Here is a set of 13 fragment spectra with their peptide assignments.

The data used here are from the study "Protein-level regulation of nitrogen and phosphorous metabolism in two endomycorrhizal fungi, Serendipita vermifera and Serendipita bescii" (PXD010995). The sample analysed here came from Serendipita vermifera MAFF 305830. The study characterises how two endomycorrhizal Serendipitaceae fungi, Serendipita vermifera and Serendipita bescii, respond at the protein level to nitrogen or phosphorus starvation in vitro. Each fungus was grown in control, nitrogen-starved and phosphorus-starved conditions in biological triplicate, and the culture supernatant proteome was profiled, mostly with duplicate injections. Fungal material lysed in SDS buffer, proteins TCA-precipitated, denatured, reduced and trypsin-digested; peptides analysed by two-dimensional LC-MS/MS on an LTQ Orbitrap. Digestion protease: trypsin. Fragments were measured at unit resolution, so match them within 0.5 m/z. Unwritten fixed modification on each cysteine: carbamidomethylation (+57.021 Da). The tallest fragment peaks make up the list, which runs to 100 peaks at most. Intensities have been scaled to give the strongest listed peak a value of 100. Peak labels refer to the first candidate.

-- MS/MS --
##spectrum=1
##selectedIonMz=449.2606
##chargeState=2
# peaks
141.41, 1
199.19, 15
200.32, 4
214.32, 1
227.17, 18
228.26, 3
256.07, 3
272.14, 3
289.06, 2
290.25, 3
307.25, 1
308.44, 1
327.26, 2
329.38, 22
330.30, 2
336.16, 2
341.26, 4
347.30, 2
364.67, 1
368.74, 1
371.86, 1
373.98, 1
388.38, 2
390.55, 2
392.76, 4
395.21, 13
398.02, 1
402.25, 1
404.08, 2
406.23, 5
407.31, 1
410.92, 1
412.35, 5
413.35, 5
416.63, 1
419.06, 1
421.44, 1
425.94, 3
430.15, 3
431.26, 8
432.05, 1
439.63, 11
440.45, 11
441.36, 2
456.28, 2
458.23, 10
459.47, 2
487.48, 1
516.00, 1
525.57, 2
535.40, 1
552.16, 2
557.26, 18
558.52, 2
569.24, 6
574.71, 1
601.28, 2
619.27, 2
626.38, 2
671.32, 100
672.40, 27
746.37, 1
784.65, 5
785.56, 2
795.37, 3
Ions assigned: 272.14 = y2 +PR; 329.38 = y3 +G; 458.23 = y4 +E; 557.26 = y5 +V; 671.32 = y6 +N; 392.76 = y7^2+ +I; 227.17 = b2 +II; 341.26 = b3 +N; 569.24 = b5 +VE; 199.19 = a2; 412.35 = a4; 672.40 = y6 iso1
Suggested sequence: IINVEGPR [0.99]

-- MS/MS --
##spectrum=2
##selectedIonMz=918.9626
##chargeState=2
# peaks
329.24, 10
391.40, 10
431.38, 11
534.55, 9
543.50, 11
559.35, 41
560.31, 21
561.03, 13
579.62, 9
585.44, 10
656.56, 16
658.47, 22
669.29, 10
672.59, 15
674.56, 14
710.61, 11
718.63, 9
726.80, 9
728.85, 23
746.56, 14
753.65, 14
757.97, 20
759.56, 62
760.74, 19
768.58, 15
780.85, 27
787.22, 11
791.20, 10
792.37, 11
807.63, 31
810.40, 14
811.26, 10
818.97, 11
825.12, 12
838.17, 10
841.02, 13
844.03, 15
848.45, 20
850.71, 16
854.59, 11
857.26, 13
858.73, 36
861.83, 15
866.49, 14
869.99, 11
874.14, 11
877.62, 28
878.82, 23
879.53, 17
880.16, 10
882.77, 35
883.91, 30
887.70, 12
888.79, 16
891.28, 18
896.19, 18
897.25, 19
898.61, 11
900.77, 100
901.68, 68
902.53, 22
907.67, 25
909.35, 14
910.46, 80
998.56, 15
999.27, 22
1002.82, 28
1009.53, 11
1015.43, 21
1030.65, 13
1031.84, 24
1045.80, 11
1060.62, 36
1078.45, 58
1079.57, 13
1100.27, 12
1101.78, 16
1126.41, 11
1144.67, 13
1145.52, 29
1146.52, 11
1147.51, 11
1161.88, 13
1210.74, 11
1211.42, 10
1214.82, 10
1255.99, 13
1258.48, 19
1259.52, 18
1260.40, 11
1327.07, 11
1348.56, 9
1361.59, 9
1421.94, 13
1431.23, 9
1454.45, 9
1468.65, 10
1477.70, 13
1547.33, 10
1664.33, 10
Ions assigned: 431.38 = y3 +QQR; 559.35 = y4 +Q; 672.59 = y5 +I; 759.56 = y6 +S; 858.73 = y7 +V; 1030.65 = y9 +DG; 1145.52 = y10 +D; 1421.94 = y12 +YI; 807.63 = b8; 1078.45 = b11 +DGV; 674.56 = b7-H2O; 1060.62 = b11-H2O; 760.74 = y6 iso1; 1079.57 = b11 iso1; 1146.52 = y10 iso1
Suggested sequence: ASGSLYIDDGVSIQQQR [0.99]

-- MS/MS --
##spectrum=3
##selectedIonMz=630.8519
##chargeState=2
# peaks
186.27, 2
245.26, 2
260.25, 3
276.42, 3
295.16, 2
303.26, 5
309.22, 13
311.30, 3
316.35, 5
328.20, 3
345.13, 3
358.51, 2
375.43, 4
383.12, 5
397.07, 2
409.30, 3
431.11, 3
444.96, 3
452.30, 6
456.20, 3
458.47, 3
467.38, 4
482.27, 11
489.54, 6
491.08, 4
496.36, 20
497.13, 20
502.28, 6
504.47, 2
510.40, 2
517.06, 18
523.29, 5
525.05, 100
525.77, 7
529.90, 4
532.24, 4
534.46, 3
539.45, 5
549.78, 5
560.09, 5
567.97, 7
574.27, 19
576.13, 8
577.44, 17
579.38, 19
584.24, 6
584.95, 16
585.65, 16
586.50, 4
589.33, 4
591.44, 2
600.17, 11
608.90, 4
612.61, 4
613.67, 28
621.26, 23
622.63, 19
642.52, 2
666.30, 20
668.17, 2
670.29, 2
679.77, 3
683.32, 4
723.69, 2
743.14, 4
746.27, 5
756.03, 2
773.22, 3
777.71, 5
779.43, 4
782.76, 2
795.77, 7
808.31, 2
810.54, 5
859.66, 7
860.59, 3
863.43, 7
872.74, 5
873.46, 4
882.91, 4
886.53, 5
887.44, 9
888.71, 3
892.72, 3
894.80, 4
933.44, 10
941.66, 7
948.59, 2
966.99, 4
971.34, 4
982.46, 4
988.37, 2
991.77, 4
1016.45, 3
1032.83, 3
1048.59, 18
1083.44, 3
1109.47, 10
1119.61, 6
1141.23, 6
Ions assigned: 666.30 = y5; 779.43 = y6 +L; 496.36 = y8^2+ +PD; 1048.59 = y9 +G; 525.05 = y9^2+; 574.27 = y10^2+ +V; 482.27 = b5; 886.53 = b8 +LQY; 577.44 = b6-H2O
Suggested sequence: LVGPDLQYVTR [0.99]

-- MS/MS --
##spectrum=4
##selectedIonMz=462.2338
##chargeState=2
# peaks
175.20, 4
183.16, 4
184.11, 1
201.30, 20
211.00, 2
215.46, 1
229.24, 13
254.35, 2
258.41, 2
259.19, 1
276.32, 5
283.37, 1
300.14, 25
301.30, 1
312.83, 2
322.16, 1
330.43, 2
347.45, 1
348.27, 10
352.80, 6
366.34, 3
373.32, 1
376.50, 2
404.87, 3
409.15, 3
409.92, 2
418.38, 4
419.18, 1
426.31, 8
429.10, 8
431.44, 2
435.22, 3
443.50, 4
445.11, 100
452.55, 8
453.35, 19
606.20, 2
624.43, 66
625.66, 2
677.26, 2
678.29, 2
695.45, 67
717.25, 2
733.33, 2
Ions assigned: 175.20 = y1 +R; 276.32 = y2 +T; 624.43 = y5 +YGQ; 312.83 = y5^2+; 695.45 = y6 +A; 348.27 = y6^2+; 404.87 = y7^2+ +L; 229.24 = b2 +DL; 300.14 = b3 +A; 201.30 = a2; 453.35 = parent-H2O^2+
Suggested sequence: DLAYGQTR [0.98]

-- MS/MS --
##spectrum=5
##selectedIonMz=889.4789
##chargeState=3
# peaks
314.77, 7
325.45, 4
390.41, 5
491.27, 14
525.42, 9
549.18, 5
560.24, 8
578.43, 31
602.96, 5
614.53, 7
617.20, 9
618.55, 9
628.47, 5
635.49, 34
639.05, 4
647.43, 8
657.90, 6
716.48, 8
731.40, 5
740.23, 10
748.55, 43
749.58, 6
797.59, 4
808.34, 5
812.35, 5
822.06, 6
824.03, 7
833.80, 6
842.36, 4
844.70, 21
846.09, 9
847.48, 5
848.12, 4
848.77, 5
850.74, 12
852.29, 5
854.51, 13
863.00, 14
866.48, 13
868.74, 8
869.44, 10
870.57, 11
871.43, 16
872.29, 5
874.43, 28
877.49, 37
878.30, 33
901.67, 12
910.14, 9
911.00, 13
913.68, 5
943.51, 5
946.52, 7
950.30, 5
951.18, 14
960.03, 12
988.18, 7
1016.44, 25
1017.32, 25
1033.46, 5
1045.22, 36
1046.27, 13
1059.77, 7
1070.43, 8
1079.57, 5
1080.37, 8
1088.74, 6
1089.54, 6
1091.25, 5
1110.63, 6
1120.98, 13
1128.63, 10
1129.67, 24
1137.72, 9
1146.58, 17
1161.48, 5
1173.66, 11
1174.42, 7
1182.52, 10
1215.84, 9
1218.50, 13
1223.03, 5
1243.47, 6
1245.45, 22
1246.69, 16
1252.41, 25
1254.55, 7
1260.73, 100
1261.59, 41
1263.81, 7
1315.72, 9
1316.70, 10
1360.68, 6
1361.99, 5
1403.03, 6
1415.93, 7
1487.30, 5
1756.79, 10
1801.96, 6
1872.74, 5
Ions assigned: 390.41 = y4; 491.27 = y5 +T; 578.43 = y6 +S; 635.49 = y7 +G; 748.55 = y8 +I; 847.48 = y9 +V; 1033.46 = b12; 1146.58 = b13 +I; 1360.68 = b15 +VD; 960.03 = b21^2+; 1045.22 = b23^2+ +IG; 1088.74 = b24^2+ +S; 1182.52 = b26^2+ +TS; 1260.73 = b28^2+ +GV; 560.24 = y6-H2O; 731.40 = y8-NH3; 943.51 = y10-NH3; 1128.63 = b13-H2O; 614.53 = b14-H2O^2+; 1801.96 = b20-H2O; 901.67 = b20-H2O^2+; 951.18 = b21-H2O^2+; 1079.57 = b24-H2O^2+; 1173.66 = b26-H2O^2+; 1016.44 = b22^2+ or b12-NH3; 749.58 = y8 iso1
Suggested sequence: VGSTSVVGSTSAIVDSGTTLVIGSTSGVK [0.90]

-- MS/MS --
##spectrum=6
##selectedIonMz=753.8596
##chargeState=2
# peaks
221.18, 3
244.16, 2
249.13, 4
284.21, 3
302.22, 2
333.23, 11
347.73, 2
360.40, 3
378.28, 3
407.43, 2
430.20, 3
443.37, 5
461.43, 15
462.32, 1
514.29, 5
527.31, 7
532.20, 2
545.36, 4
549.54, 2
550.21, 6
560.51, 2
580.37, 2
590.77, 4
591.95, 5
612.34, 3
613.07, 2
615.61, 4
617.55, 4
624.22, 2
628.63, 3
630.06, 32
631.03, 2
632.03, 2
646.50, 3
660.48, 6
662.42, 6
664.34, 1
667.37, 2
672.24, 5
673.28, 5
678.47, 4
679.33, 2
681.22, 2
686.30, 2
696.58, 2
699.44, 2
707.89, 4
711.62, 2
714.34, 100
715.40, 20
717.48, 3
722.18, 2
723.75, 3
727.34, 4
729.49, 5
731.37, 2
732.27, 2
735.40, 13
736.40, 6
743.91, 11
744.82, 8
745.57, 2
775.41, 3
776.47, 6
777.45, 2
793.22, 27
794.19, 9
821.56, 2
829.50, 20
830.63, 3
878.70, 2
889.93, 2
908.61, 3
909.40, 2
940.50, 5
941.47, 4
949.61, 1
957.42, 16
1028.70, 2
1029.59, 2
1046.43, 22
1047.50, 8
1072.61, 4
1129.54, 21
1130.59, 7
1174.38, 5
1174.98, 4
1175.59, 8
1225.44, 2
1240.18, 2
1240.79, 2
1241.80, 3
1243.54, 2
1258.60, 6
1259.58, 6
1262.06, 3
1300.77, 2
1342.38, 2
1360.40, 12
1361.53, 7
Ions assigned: 333.23 = y3 +SVK; 461.43 = y4 +Q; 617.55 = y6 +GV; 714.34 = y7 +P; 829.50 = y8 +D; 957.42 = y9 +Q; 1072.61 = y10 +D; 1129.54 = y11 +G; 1258.60 = y12 +E; 630.06 = y12^2+; 249.13 = b2 +TF; 378.28 = b3 +E; 550.21 = b5 +GD; 793.22 = b7 +QD; 1046.43 = b10 +PGV; 1174.38 = b11 +Q; 1360.40 = b13 +SV; 940.50 = y9-NH3; 775.41 = b7-H2O; 1243.54 = b12-H2O; 221.18 = a2; 462.32 = y4 iso1; 715.40 = y7 iso1; 794.19 = b7 iso1; 830.63 = y8 iso1; 941.47 = y9-NH3 iso1; 1047.50 = b10 iso1; 1130.59 = y11 iso1; 1361.53 = b13 iso1
Suggested sequence: TFEGDQDPGVQSVK [0.99]

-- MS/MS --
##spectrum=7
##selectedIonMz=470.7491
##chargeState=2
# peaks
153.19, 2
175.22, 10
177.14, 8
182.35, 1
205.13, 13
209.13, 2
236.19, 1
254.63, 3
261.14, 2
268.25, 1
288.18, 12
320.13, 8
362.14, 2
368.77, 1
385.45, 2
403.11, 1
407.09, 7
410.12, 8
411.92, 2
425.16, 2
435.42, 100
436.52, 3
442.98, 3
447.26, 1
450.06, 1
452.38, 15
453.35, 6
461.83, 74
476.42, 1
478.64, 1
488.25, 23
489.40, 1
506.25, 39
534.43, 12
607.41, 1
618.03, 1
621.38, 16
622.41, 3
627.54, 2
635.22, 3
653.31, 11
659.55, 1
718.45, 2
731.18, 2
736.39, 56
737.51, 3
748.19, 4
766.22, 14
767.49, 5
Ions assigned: 175.22 = y1 +R; 288.18 = y2 +L; 435.42 = y3 +F; 534.43 = y4 +V; 621.38 = y5 +S; 736.39 = y6 +D; 205.13 = b2 +GF; 320.13 = b3 +D; 407.09 = b4 +S; 506.25 = b5 +V; 653.31 = b6 +F; 718.45 = y6-H2O; 488.25 = b5-H2O; 635.22 = b6-H2O; 177.14 = a2; 461.83 = parent-H2O^2+; 436.52 = y3 iso1; 489.40 = b5-H2O iso1; 622.41 = y5 iso1; 737.51 = y6 iso1
Suggested sequence: GFDSVFLR [0.99]

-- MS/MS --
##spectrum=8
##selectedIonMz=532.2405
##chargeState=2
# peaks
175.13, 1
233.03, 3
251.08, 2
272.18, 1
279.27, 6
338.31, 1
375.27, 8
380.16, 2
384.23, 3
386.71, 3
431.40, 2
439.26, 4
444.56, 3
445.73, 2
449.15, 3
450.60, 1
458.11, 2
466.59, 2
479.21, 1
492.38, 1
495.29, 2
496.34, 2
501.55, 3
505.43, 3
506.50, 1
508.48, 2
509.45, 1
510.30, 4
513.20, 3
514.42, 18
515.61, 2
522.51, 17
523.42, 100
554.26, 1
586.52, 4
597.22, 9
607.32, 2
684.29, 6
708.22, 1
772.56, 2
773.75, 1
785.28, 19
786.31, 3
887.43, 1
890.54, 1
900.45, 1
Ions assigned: 439.26 = y3 +TYR; 510.30 = y4 +A; 597.22 = y5 +S; 684.29 = y6 +S; 785.28 = y7 +T; 279.27 = b2 +YD; 380.16 = b3 +T; 449.15 = b4-H2O; 523.42 = parent-H2O^2+; 786.31 = y7 iso1
Suggested sequence: YDTSSATYR [0.99]

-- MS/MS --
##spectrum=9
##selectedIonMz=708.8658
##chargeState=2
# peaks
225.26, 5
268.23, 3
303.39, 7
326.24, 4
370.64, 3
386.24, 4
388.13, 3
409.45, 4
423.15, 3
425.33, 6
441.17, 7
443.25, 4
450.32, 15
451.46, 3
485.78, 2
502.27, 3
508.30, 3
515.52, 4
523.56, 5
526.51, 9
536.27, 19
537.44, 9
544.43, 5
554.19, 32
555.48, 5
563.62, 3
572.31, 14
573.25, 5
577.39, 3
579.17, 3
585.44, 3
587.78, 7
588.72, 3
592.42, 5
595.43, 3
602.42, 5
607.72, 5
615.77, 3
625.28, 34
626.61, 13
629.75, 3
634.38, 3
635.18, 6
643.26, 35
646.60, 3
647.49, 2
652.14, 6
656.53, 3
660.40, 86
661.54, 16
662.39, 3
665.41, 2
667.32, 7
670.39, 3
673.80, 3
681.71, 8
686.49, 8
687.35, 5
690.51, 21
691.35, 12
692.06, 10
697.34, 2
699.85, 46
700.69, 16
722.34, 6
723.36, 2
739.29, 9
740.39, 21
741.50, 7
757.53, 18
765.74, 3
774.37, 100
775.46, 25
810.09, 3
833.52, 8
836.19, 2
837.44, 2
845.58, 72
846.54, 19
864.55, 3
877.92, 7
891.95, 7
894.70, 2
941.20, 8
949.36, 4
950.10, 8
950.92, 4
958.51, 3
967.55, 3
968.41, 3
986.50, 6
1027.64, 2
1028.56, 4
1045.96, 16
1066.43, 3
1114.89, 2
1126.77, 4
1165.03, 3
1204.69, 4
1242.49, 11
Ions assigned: 303.39 = y2 +QR; 450.32 = y3 +M[Oxidation]; 660.40 = y5 +PI; 774.37 = y6 +N; 845.58 = y7 +A; 958.51 = y8 +I; 572.31 = b5; 643.26 = b6 +A; 757.53 = b7 +N; 967.55 = b9 +PI; 1242.49 = b11 +M[Oxidation]Q; 1027.64 = y9-H2O; 1028.56 = y9-NH3; 225.26 = b2-H2O; 441.17 = b4-H2O; 554.19 = b5-H2O; 625.28 = b6-H2O; 739.29 = b7-H2O; 740.39 = b7-NH3; 837.44 = b8-NH3; 544.43 = a5; 699.85 = parent-H2O^2+; 451.46 = y3 iso1; 573.25 = b5 iso1; 661.54 = y5 iso1; 741.50 = b7-NH3 iso1; 775.46 = y6 iso1; 846.54 = y7 iso1
Suggested sequence: ELESIANPIM[Oxidation]QR [0.99]

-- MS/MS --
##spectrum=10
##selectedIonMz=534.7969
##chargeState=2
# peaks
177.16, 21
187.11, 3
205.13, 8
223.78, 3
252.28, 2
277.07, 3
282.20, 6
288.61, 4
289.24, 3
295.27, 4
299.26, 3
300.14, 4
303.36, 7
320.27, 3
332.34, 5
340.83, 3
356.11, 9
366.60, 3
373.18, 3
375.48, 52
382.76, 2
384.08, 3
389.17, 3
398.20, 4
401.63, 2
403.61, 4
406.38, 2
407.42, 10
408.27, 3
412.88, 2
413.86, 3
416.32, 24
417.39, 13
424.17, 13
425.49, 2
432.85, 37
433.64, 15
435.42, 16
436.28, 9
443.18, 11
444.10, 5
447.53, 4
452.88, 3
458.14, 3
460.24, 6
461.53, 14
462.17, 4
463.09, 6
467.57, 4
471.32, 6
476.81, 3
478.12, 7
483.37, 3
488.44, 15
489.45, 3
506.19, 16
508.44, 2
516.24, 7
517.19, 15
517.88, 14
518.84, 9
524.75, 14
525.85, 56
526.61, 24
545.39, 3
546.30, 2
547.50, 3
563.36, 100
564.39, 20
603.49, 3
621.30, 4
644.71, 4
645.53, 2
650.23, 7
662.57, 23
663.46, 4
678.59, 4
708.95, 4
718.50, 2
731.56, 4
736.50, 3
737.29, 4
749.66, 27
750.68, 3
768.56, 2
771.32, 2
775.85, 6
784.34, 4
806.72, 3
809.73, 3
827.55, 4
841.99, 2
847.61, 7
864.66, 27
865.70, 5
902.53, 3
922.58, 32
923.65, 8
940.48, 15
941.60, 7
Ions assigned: 303.36 = y2 +RK; 416.32 = y3 +L; 563.36 = y4 +F; 662.57 = y5 +V; 749.66 = y6 +S; 375.48 = y6^2+; 864.66 = y7 +D; 432.85 = y7^2+; 205.13 = b2 +GF; 320.27 = b3 +D; 407.42 = b4 +S; 506.19 = b5 +V; 922.58 = b8 +FLR; 731.56 = y6-H2O; 187.11 = b2-H2O; 389.17 = b4-H2O; 488.44 = b5-H2O; 177.16 = a2; 525.85 = parent-H2O^2+; 408.27 = b4 iso1; 489.45 = b5-H2O iso1; 564.39 = y4 iso1; 663.46 = y5 iso1; 750.68 = y6 iso1; 865.70 = y7 iso1; 923.65 = b8 iso1
Suggested sequence: GFDSVFLRK [0.99]

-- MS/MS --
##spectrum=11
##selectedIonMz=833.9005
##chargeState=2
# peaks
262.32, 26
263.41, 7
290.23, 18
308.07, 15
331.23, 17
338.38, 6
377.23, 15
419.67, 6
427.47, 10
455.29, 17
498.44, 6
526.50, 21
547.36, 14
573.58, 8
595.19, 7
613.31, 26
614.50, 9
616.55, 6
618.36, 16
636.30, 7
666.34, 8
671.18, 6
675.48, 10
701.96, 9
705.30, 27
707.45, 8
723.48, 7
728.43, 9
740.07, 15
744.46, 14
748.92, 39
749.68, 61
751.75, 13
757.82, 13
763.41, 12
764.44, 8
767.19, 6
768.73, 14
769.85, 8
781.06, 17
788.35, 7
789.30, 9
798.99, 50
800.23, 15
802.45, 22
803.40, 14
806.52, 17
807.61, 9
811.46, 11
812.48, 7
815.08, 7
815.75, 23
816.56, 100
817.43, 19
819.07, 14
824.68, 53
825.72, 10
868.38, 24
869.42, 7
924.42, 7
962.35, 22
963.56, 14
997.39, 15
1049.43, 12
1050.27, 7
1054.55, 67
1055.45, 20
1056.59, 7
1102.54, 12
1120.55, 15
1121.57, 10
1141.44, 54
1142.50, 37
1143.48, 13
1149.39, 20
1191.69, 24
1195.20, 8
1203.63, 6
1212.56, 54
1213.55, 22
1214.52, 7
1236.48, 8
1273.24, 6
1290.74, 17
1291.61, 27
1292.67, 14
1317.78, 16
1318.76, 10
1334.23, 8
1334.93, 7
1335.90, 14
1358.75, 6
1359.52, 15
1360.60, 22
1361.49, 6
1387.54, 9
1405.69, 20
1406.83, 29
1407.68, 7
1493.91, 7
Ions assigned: 262.32 = y2 +SR; 377.23 = y3 +D; 547.36 = y5 +AV; 618.36 = y6 +A; 705.30 = y7 +S; 868.38 = y8 +Y; 997.39 = y9 +E; 1054.55 = y10 +G; 1141.44 = y11 +S; 1212.56 = y12 +A; 1359.52 = y13 +F; 748.92 = y14^2+ +H; 308.07 = b3 +GIH; 455.29 = b4 +F; 526.50 = b5 +A; 613.31 = b6 +S; 962.35 = b9 +GEY; 1049.43 = b10 +S; 1120.55 = b11 +A; 1191.69 = b12 +A; 1290.74 = b13 +V; 1405.69 = b14 +D; 290.23 = b3-H2O; 595.19 = b6-H2O; 1102.54 = b11-H2O; 1387.54 = b14-H2O; 498.44 = a5; 824.68 = parent-H2O^2+; 614.50 = b6 iso1; 869.42 = y8 iso1; 1050.27 = b10 iso1; 1055.45 = y10 iso1; 1121.57 = b11 iso1; 1142.50 = y11 iso1; 1213.55 = y12 iso1
Suggested sequence: GIHFASGEYSAAVDSR [0.99]

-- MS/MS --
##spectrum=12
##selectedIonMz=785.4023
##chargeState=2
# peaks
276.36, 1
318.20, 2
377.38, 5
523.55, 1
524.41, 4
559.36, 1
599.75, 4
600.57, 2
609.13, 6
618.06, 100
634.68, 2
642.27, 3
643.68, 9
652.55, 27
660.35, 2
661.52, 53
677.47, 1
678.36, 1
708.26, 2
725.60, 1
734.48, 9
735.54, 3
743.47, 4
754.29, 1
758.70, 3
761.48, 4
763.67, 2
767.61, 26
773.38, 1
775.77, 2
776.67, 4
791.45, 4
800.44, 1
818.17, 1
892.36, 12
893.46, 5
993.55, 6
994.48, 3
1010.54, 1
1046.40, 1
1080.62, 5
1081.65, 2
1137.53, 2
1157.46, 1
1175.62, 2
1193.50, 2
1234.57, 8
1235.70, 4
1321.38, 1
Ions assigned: 377.38 = y3 +TTR; 524.41 = y4 +F; 734.48 = y6 +PL; 791.45 = y7 +G; 892.36 = y8 +T; 993.55 = y9 +T; 1080.62 = y10 +S; 1137.53 = y11 +G; 1234.57 = y12 +P; 618.06 = y12^2+; 661.52 = y13^2+ +S; 678.36 = b7; 652.55 = y13-H2O^2+; 318.20 = b3-H2O; 761.48 = b8-H2O; 776.67 = parent-H2O^2+; 735.54 = y6 iso1; 893.46 = y8 iso1; 994.48 = y9 iso1; 1081.65 = y10 iso1; 1235.70 = y12 iso1
Suggested sequence: FTSPGSTTGPLFTTR [0.99]

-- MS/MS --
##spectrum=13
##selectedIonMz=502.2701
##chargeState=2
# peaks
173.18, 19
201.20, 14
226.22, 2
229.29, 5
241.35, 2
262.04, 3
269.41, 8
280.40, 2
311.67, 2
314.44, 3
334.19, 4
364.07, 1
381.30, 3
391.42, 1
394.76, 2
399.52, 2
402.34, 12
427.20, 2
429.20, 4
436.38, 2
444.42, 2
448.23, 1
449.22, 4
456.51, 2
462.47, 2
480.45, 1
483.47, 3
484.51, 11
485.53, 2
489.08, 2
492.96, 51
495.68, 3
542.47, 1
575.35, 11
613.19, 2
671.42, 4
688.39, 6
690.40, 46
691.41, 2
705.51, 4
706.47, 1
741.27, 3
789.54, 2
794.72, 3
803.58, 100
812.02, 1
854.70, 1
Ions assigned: 262.04 = y2 +DK; 462.47 = y4 +EA; 575.35 = y5 +I; 690.40 = y6 +D; 803.58 = y7 +I; 402.34 = y7^2+; 201.20 = b2 +SL; 314.44 = b3 +I; 429.20 = b4 +D; 671.42 = b6 +IE; 173.18 = a2; 492.96 = parent-H2O^2+; 691.41 = y6 iso1
Suggested sequence: SLIDIEADK [0.99]